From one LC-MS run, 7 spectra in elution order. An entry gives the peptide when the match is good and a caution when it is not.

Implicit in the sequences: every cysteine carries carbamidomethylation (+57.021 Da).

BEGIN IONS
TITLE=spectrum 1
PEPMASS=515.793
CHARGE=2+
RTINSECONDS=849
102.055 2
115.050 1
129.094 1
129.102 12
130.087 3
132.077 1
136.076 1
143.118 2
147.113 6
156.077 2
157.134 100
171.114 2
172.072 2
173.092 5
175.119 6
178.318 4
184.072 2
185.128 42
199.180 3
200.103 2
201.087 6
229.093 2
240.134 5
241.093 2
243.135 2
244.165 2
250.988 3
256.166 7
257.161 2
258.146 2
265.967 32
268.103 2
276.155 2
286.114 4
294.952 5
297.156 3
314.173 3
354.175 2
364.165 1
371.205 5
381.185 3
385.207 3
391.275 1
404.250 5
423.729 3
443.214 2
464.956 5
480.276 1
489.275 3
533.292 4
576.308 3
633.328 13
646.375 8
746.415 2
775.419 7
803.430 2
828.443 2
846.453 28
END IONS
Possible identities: {"AIAELEKEK": "99%"}
Molecular formula: C45H79N11O16
Matched intensity: 66%
Fragment ions: 147.113 [y1 +K], 276.155 [y2 +E], 404.250 [y3 +K], 533.292 [y4 +E], 646.375 [y5 +L], 775.419 [y6 +E], 846.453 [y7 +A], 423.729 [y7(2+)], 480.276 [y8(2+) +I], 185.128 [b2 +AI], 256.166 [b3 +A], 385.207 [b4 +E], 129.102 [y1-H2O], 130.087 [y1-NH3], 258.146 [y2-H2O], 828.443 [y7-H2O], 157.134 [a2], 173.092 [internal AE-CO], 201.087 [internal AE], 243.135 [internal EL], 314.173 [internal IAE], 443.214 [internal AELE], 102.055 [imm E]

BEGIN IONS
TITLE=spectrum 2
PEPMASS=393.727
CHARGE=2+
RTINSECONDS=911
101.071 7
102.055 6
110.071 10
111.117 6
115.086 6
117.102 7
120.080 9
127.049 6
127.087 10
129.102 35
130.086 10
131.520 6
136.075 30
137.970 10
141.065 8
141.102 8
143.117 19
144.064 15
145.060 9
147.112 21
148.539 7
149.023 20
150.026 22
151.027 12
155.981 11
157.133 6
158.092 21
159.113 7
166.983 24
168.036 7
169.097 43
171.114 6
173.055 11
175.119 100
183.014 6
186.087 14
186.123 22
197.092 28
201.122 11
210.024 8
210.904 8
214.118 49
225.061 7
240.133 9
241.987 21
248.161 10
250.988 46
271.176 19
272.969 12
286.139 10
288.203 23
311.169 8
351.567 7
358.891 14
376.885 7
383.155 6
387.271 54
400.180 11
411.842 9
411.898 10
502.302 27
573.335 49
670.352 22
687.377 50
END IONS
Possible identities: {"VNADVIR": "95%"}
Molecular formula: C33H59N11O11
Matched intensity: 45%
Fragment ions: 175.119 [y1 +R], 288.203 [y2 +I], 387.271 [y3 +V], 502.302 [y4 +D], 573.335 [y5 +A], 687.377 [y6 +N], 214.118 [b2 +VN], 400.180 [b4 +AD], 158.092 [y1-NH3], 271.176 [y2-NH3], 670.352 [y6-NH3], 197.092 [b2-NH3], 383.155 [b4-NH3], 186.123 [a2], 186.087 [internal NA], 286.139 [internal ADV]

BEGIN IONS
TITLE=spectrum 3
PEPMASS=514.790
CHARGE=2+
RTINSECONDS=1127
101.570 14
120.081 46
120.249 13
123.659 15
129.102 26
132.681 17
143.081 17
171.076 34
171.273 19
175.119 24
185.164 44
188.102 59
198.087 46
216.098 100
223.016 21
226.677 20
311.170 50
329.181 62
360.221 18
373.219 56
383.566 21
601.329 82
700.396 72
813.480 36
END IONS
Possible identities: {"NTLVIDTPR": "90%"}
Molecular formula: C44H77N13O15
Matched intensity: 64%
Fragment ions: 175.119 [y1 +R], 373.219 [y3 +TP], 601.329 [y5 +ID], 700.396 [y6 +V], 813.480 [y7 +L], 216.098 [b2 +NT], 329.181 [b3 +L], 198.087 [b2-H2O], 311.170 [b3-H2O], 188.102 [a2]

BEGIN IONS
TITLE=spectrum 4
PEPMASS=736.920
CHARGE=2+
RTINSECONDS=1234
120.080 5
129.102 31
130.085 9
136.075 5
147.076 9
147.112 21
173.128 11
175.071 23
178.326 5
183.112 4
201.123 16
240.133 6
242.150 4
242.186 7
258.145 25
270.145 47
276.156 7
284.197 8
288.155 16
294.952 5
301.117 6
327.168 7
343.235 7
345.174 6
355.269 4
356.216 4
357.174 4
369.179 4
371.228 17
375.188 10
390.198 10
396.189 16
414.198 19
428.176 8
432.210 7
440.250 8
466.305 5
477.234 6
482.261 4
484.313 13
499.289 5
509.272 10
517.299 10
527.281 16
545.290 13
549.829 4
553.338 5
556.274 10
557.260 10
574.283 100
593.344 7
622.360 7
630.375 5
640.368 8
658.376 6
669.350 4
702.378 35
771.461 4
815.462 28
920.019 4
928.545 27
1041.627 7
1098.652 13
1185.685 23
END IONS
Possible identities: {"SSISGLLLKPSNEK": "99%"}
Molecular formula: C64H113N17O22
Matched intensity: 82%
Fragment ions: 147.112 [y1 +K], 276.156 [y2 +E], 390.198 [y3 +N], 477.234 [y4 +S], 574.283 [y5 +P], 702.378 [y6 +K], 815.462 [y7 +L], 928.545 [y8 +L], 1041.627 [y9 +L], 1098.652 [y10 +G], 549.829 [y10(2+)], 1185.685 [y11 +S], 593.344 [y11(2+)], 175.071 [b2 +SS], 288.155 [b3 +I], 375.188 [b4 +S], 432.210 [b5 +G], 545.290 [b6 +L], 658.376 [b7 +L], 771.461 [b8 +L], 129.102 [y1-H2O], 130.085 [y1-NH3], 258.145 [y2-H2O], 556.274 [y5-H2O], 557.260 [y5-NH3], 270.145 [b3-H2O], 357.174 [b4-H2O], 414.198 [b5-H2O], 527.281 [b6-H2O], 640.368 [b7-H2O], 147.076 [a2], 517.299 [a6], 173.128 [internal SI-CO], 183.112 [internal SI-H2O], 201.123 [internal SI], 242.186 [internal LK], 284.197 [internal GLL], 345.174 [internal SISG], 355.269 [internal LLK], 371.228 [internal ISGL], 428.176 [internal PSNE]

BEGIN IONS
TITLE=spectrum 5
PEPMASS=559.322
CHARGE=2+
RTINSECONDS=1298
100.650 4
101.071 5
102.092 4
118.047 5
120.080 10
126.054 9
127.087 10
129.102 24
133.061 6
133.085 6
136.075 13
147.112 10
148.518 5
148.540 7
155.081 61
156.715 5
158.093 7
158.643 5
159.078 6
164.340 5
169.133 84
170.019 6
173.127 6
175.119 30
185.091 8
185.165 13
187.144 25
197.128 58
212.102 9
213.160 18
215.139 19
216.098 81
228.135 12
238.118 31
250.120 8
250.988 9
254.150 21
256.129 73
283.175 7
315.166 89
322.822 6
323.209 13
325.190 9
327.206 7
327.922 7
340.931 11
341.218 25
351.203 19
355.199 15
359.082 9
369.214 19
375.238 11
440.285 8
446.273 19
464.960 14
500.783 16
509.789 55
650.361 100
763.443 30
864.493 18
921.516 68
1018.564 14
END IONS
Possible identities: unassigned

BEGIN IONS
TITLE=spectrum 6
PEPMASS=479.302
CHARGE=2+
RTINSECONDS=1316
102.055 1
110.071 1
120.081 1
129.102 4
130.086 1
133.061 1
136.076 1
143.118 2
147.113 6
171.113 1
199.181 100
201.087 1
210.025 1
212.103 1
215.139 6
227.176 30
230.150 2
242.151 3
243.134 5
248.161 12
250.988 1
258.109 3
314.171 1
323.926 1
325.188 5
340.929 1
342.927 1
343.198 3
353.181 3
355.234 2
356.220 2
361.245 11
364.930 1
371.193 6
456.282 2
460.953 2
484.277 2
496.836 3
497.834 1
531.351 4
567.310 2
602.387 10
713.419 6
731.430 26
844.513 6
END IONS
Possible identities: {"LLEAGILTK": "99%"}
Molecular formula: C44H80N10O13
Matched intensity: 89%
Fragment ions: 147.113 [y1 +K], 248.161 [y2 +T], 361.245 [y3 +L], 531.351 [y5 +GI], 602.387 [y6 +A], 731.430 [y7 +E], 844.513 [y8 +L], 227.176 [b2 +LL], 356.220 [b3 +E], 484.277 [b5 +AG], 129.102 [y1-H2O], 130.086 [y1-NH3], 230.150 [y2-H2O], 713.419 [y7-H2O], 199.181 [a2], 456.282 [a5], 143.118 [internal GI-CO], 171.113 [internal GI], 201.087 [internal EA], 215.139 [internal LT], 242.151 [internal AGI], 243.134 [internal LE], 258.109 [internal EAG], 314.171 [internal LEA], 355.234 [internal AGIL], 371.193 [internal LEAG], 102.055 [imm E]

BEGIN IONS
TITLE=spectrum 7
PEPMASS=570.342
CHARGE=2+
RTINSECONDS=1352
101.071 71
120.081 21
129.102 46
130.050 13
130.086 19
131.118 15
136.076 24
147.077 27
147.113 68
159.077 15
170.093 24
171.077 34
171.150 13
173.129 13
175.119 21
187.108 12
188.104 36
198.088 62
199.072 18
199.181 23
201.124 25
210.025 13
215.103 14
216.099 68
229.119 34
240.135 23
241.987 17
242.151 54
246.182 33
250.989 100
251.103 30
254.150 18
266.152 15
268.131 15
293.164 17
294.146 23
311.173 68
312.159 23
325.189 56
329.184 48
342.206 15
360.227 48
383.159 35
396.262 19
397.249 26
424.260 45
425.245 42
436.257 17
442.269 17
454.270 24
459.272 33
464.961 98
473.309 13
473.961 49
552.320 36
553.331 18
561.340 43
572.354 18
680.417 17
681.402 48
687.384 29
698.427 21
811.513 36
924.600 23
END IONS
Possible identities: none found

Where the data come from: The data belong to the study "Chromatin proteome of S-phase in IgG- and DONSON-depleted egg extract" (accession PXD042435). Material from Xenopus laevis was analysed. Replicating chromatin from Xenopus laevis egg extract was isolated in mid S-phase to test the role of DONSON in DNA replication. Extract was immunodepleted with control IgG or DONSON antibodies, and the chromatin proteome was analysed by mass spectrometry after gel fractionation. Sample conditions: material: egg extract replicating chromatin; fraction: band 02. Proteolysis was carried out with trypsin. For these measurements the instrument was Orbitrap Fusion Lumos.